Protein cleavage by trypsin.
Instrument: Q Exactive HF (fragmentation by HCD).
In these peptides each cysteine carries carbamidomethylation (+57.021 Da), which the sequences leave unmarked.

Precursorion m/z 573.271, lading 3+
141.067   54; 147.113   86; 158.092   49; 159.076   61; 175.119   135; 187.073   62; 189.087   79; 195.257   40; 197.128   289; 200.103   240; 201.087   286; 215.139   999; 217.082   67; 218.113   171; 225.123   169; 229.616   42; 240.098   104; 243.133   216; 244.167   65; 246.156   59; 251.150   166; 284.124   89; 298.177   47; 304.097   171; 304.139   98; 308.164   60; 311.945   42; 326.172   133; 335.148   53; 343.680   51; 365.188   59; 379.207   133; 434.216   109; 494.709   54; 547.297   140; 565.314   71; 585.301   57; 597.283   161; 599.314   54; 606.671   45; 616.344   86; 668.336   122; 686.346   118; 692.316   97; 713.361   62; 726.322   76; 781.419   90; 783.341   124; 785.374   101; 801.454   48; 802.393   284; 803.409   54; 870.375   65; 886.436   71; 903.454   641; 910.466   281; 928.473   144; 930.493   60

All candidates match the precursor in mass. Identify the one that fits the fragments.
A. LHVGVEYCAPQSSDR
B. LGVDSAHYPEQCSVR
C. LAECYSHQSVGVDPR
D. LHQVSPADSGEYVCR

D
The matched b and y ions number 2 for A, 1 for B, 1 for C and 10 for D.

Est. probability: 99%
Marked peaks:
175.119	y1
335.148	y2
434.216	y3
597.283	y4
726.322	y5
783.341	y6
870.375	y7
251.150	b2
379.207	b3
565.314	b5
158.092	y1-17
547.297	b5-18